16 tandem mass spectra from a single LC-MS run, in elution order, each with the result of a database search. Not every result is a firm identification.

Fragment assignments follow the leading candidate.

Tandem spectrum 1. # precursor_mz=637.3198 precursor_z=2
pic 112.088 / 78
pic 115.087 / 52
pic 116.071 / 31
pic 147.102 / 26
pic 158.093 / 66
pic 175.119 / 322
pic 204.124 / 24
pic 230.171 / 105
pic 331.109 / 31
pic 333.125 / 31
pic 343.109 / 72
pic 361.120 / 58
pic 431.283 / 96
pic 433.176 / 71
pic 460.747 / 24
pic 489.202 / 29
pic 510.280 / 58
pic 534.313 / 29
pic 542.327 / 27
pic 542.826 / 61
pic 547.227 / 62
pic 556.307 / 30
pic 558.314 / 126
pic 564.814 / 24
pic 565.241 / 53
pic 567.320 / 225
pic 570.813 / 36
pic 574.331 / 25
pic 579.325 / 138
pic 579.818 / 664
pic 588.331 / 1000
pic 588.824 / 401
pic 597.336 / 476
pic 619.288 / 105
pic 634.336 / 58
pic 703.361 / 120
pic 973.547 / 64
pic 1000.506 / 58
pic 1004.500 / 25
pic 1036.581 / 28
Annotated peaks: no ion series assigned
Likeliest peptide: no confident match

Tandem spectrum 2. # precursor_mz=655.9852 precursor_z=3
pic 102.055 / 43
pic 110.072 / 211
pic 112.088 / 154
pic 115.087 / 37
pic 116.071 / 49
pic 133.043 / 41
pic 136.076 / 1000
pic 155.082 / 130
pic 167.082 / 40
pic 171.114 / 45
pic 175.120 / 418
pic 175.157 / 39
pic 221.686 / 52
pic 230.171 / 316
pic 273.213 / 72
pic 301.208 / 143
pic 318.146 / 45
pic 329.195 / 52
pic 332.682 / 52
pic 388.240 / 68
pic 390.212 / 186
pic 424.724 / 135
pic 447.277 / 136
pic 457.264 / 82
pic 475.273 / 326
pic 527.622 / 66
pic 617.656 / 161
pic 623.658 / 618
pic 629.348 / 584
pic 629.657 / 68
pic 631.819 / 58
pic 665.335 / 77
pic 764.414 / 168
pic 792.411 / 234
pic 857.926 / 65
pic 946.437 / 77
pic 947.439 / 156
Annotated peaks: 102.06 E immonium, 112.09 R-NH3 immonium, 175.12 y1, 230.17 tag ion, 273.21 a1, 301.21 b1, 388.24 b2, 447.28 a3, 457.26 b3-H2O, 475.27 b3, 629.35 b5
Likeliest peptide: [+229.1629]-ASSGPVQM[+15.9949]S[+79.9663]PLEPQGR, probability 30%

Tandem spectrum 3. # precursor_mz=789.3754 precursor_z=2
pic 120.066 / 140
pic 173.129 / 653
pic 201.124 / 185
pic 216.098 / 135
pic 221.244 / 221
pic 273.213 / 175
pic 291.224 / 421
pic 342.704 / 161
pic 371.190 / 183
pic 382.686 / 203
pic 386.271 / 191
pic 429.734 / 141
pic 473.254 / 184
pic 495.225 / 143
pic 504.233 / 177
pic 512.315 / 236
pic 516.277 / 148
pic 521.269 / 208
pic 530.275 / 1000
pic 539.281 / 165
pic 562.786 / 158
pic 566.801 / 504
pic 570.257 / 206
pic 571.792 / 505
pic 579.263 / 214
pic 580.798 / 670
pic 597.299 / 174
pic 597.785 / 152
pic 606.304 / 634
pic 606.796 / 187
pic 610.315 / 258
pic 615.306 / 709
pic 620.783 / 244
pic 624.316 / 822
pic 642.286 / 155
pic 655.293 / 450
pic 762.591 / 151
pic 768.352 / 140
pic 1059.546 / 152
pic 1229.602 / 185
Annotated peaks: 120.07 y1, 216.10 GSA internal, 386.27 b1, 429.73 b7-H3PO4²⁺, 473.25 b8-H3PO4²⁺, 512.32 b3-H2O, 530.28 b9-H3PO4²⁺, 570.26 b9-H2O²⁺, 579.26 b9²⁺, 580.80 b10-H3PO4²⁺, 620.78 b10-H2O²⁺, 624.32 b11-H3PO4²⁺, 1059.55 b9-H3PO4
Likeliest peptide: [+229.1629]-RGSAT[+79.9663]SSSNTSLT, probability 45%; or [+229.1629]-RGSATSS[+79.9663]SNTSLT, probability 20%; or [+229.1629]-RGS[+79.9663]ATSSSNTSLT, probability 15%; or [+229.1629]-RGSATS[+79.9663]SSNTSLT, probability 10%
Positional isomers that this scan does not fully resolve.
From protein: Fibronectin type III and SPRY domain-containing protein 1 (Fsd1, Q7TPM6)
Organism: Mus musculus

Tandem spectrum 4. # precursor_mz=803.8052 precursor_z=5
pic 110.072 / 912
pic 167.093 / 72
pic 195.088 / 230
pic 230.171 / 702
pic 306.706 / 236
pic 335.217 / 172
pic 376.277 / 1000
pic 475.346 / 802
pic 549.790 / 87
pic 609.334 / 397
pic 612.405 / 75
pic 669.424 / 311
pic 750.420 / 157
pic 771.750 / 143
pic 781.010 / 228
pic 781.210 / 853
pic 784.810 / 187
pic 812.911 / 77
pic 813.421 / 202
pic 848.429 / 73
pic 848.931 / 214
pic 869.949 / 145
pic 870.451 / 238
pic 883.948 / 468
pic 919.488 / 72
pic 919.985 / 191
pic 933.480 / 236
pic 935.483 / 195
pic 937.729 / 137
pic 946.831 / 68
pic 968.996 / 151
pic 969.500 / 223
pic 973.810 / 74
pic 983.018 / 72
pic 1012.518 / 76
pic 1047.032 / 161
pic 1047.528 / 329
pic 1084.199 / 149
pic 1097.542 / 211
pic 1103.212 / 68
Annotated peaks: no ion series assigned
Likeliest peptide: no confident match

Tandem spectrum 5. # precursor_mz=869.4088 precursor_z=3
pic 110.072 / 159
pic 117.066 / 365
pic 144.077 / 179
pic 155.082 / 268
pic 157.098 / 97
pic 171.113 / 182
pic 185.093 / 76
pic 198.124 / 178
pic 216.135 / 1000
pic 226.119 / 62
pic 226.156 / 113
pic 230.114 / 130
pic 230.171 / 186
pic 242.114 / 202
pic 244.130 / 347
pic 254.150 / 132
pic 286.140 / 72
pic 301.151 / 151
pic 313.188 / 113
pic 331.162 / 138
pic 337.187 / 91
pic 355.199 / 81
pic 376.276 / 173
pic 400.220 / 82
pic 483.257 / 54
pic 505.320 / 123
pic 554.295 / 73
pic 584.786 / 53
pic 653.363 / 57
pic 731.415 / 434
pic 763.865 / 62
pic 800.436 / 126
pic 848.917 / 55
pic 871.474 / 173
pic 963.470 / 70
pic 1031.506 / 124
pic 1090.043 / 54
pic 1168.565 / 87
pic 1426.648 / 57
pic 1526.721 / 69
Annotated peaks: 230.17 tag ion, 376.28 y1, 483.26 y6²⁺, 505.32 y2, 731.42 y4, 800.44 y5-H2O
Likeliest peptide: [+42.0106]-M[+15.9949]EEM[+15.9949]LSFWDVAIDFSPEEK[+229.1629], probability 60%

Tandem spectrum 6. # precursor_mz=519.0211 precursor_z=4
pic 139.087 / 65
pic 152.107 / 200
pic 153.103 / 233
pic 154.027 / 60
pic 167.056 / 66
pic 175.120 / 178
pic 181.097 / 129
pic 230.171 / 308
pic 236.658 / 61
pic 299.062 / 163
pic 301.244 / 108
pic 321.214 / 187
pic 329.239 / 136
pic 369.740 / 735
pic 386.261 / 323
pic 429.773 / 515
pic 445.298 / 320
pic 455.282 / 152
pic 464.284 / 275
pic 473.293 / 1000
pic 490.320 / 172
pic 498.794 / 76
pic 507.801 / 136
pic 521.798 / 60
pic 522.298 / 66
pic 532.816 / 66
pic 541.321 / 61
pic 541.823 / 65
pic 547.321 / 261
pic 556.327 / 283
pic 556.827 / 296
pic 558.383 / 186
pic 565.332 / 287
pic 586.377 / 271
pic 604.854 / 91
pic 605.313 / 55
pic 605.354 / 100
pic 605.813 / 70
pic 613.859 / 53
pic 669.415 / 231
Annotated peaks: 175.12 y1, 230.17 tag ion, 301.24 a1, 329.24 b1, 386.26 b2, 429.77 y5²⁺, 445.30 a3, 455.28 b3-H2O, 464.28 y6-H3PO4²⁺, 473.29 b3, 507.80 y7-H3PO4²⁺, 556.33 y8-H3PO4²⁺, 556.83 y8-H3PO4²⁺ 13C, 558.38 a4, 586.38 b4, 604.85 y9-H3PO4²⁺, 605.31 y8²⁺, 605.35 y9-H3PO4²⁺ 13C, 605.81 y8²⁺ 13C, 669.42 b5-H3PO4
Likeliest peptide: [+229.1629]-VGSLT[+79.9663]PPSS[+79.9663]PK[+229.1629]TQR, probability 95%
From protein: AP2-associated protein kinase 1 (Aak1, Q3UHJ0)
Organism: Mus musculus

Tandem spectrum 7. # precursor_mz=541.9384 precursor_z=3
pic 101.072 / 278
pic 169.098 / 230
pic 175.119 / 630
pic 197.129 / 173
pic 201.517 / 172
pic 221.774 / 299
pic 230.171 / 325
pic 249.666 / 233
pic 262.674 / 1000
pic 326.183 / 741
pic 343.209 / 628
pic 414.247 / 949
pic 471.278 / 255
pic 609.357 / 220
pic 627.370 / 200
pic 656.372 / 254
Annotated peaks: 101.07 Q immonium, 169.10 AP internal, 175.12 y1, 230.17 tag ion, 326.18 y3-NH3, 343.21 y3, 414.25 y4, 471.28 b3-H3PO4, 627.37 b5-H3PO4, 656.37 y6
Likeliest peptide: [+229.1629]-AT[+79.9663]SVGDQLEAPAR, probability 90%

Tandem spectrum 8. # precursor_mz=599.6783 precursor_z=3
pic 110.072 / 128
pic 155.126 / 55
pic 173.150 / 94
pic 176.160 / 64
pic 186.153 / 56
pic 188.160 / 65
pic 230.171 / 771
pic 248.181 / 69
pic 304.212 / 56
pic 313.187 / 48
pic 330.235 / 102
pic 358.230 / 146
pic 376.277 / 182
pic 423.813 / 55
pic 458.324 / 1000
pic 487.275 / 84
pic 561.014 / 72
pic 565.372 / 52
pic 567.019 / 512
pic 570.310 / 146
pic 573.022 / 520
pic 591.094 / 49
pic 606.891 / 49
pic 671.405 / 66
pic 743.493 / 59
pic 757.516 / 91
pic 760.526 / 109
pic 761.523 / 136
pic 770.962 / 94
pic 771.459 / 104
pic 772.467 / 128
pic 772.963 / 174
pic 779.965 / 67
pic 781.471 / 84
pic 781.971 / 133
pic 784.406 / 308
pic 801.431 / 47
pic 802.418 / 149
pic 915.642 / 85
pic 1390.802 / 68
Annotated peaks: 230.17 tag ion, 330.24 a1, 358.23 b1, 376.28 y1, 458.32 y4-H3PO4²⁺, 565.37 y6-H3PO4²⁺, 567.02 p-H3PO4³⁺, 570.31 b3, 671.41 y8-H3PO4²⁺, 784.41 b5, 915.64 y4-H3PO4
Likeliest peptide: [+229.1629]-QPDVDK[+229.1629]VT[+79.9663]K[+229.1629], probability 70%

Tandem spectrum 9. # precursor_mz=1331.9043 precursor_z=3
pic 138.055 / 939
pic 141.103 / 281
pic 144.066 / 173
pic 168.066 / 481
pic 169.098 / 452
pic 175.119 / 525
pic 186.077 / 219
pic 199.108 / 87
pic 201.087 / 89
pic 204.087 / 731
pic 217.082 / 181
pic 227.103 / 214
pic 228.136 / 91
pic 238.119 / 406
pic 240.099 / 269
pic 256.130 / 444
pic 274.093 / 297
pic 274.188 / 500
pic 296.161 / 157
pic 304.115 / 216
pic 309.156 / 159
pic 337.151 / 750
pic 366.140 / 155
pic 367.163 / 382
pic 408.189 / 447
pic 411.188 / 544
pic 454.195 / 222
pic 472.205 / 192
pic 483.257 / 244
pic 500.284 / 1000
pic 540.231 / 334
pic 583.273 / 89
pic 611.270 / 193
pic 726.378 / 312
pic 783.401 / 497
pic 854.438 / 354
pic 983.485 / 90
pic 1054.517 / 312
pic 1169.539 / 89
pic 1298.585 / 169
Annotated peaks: no ion series assigned
Likeliest peptide: no confident match

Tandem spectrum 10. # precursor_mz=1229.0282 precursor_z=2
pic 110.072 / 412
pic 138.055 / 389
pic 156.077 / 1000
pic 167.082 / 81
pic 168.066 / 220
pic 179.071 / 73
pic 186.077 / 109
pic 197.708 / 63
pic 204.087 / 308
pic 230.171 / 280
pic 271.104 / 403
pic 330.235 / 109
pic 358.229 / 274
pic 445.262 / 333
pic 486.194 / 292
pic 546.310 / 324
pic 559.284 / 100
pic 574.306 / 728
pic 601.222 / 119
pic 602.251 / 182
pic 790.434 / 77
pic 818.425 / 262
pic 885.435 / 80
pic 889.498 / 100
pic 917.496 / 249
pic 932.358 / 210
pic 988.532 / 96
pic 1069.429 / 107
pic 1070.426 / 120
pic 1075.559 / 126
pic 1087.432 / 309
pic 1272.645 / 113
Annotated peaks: 110.07 H immonium, 156.08 y1, 230.17 tag ion, 271.10 y2, 330.24 a1, 358.23 b1, 445.26 b2, 486.19 y5, 546.31 a3, 574.31 b3, 601.22 y6, 602.25 PPYED internal, 790.43 a5, 818.43 b5, 889.50 a6, 917.50 b6, 988.53 b7, 1069.43 y10-H2O, 1070.43 y10-H2O 13C, 1075.56 b8, 1087.43 y10, 1272.65 b10-H3PO4
Likeliest peptide: [+229.1629]-QSEPFVASQS[+79.9663]PPYEDGSADH, probability 98%
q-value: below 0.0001
From protein: Potassium channel subfamily K member 1 (Kcnk1, O08581)
Organism: Mus musculus

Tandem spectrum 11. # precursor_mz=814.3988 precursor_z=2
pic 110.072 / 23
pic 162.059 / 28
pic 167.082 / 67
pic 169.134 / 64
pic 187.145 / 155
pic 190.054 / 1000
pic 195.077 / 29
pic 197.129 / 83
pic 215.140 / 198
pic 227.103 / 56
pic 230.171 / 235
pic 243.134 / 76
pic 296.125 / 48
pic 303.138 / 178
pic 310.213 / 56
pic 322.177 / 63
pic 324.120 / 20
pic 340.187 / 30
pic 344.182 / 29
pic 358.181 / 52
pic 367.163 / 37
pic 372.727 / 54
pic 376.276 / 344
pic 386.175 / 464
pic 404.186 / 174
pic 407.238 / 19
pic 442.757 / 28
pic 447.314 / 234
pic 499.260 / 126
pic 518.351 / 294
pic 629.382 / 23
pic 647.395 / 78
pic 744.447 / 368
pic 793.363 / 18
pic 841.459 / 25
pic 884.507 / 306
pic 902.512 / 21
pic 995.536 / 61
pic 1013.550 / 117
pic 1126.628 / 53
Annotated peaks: no ion series assigned
Likeliest peptide: none found

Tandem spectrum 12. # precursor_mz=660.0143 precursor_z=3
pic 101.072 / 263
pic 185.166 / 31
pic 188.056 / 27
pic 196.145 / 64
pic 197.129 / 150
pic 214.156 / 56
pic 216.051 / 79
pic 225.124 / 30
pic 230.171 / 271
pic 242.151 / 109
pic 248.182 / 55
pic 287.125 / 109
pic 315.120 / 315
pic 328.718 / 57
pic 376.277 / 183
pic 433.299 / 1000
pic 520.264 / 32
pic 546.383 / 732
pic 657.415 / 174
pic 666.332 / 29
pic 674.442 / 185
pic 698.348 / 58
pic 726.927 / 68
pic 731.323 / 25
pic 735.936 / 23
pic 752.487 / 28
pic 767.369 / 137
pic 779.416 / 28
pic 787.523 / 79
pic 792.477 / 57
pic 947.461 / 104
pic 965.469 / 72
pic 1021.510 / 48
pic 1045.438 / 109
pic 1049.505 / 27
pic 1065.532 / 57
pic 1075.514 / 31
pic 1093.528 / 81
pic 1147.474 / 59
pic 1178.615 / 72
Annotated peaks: 230.17 tag ion, 376.28 y1, 433.30 y2, 947.46 b7
Likeliest peptide: [+229.1629]-DEASSVEVTWPDGK[+229.1629], probability 45%

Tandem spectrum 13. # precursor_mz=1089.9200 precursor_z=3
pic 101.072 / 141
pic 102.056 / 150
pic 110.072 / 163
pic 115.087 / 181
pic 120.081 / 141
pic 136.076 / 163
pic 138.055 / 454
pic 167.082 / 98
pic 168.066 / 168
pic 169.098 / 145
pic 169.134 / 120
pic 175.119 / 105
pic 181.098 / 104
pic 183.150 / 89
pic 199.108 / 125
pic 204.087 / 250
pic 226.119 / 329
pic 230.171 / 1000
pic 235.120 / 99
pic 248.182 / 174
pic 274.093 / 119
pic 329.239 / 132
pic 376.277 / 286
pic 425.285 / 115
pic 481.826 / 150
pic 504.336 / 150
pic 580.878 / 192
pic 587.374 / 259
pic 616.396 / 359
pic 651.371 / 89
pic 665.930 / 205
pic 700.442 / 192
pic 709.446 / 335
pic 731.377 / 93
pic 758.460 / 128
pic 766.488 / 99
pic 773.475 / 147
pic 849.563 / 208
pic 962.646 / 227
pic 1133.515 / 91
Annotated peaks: 101.07 Q immonium, 102.06 E immonium, 136.08 Y immonium, 230.17 tag ion, 329.24 b1, 376.28 y1, 425.29 b3²⁺, 481.83 b4²⁺, 504.34 y2, 580.88 b6²⁺, 587.37 y3-CH4SO, 616.40 b7²⁺, 651.37 y3, 665.93 b8²⁺, 700.44 b9-H2O²⁺, 709.45 b9²⁺, 773.48 y5-CH4SO, 849.56 b3, 962.65 b4
Likeliest peptide: [+229.1629]-VYK[+229.1629]LPTAVSLYS[+79.9663]PTDEQSVM[+15.9949]QK[+229.1629], probability 35%; or [+229.1629]-VYK[+229.1629]LPTAVSLYSPTDEQS[+79.9663]VM[+15.9949]QK[+229.1629], probability 20%; or [+229.1629]-VYK[+229.1629]LPTAVSLY[+79.9663]SPTDEQSVM[+15.9949]QK[+229.1629], probability 15%; or [+229.1629]-VYK[+229.1629]LPTAVSLYSPT[+79.9663]DEQSVM[+15.9949]QK[+229.1629], probability 5%
Positional isomers that this scan does not fully resolve.

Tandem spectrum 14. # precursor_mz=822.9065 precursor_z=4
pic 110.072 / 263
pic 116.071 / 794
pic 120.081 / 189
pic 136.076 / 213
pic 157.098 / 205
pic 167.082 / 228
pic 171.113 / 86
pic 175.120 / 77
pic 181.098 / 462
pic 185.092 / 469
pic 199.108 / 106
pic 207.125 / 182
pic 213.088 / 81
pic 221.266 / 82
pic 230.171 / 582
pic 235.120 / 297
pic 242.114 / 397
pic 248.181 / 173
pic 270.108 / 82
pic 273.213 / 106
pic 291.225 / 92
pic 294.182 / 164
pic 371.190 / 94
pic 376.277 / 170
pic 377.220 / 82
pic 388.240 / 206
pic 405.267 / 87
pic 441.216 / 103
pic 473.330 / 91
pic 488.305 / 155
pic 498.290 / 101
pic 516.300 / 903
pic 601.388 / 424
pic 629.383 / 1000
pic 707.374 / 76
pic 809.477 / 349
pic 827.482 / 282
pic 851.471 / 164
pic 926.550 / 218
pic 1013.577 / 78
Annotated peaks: no ion series assigned
Likeliest peptide: unknown

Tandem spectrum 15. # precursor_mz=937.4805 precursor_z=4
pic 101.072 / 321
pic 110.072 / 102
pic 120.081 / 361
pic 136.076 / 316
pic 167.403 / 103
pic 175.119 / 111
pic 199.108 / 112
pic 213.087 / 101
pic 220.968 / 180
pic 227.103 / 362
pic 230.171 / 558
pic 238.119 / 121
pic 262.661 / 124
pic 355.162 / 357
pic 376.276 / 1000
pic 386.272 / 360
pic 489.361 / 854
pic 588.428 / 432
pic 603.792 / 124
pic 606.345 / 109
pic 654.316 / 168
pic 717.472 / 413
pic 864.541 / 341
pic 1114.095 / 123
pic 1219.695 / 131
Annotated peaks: no ion series assigned
Likeliest peptide: no reliable match

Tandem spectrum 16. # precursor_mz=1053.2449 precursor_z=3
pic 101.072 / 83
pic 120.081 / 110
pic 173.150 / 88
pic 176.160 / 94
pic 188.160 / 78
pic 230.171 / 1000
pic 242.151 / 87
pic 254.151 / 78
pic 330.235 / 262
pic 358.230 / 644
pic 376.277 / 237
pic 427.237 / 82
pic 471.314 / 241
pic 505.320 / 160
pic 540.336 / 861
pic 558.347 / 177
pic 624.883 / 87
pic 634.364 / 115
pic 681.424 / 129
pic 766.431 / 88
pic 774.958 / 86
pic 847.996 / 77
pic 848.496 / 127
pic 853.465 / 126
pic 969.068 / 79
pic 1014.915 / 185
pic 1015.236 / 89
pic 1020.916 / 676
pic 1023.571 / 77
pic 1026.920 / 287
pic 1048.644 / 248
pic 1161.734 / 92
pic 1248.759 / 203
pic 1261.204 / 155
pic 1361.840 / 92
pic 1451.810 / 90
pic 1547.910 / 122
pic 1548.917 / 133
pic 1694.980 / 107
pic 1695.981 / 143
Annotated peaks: 101.07 Q immonium, 120.08 F immonium, 230.17 tag ion, 242.15 LQ internal, 330.24 a1, 358.23 b1, 376.28 y1, 471.31 b2, 505.32 y2, 540.34 b3-H3PO4, 624.88 y7²⁺, 634.36 y3, 681.42 y8²⁺, 766.43 b5-H3PO4, 848.00 y11²⁺, 848.50 y11²⁺ 13C, 853.47 b6-H3PO4, 1023.57 b8-H3PO4, 1048.64 y5, 1161.73 y6, 1248.76 y7, 1361.84 y8, 1547.91 y10, 1548.92 y10 13C, 1694.98 y11, 1695.98 y11 13C
Likeliest peptide: [+229.1629]-QLS[+79.9663]PESLGTLQFGELSLGK[+229.1629]EEK[+229.1629], probability 60%; or [+229.1629]-QLSPES[+79.9663]LGTLQFGELSLGK[+229.1629]EEK[+229.1629], probability 40%
Positional isomers that this scan does not fully resolve.
From protein: Microtubule-associated protein 1A (Map1a, Q9QYR6)
Organism: Mus musculus

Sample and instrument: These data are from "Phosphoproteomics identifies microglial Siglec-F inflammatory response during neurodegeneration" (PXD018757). Sample source (organism): Mus musculus. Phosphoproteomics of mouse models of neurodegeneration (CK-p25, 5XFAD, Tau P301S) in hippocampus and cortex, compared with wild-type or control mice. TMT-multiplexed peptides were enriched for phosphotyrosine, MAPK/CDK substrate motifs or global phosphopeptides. Sample conditions: method: TMT labelled, phosphopeptide enrichment, LC-MS/MS. Protease for the digest: trypsin. Ions fragmented via HCD.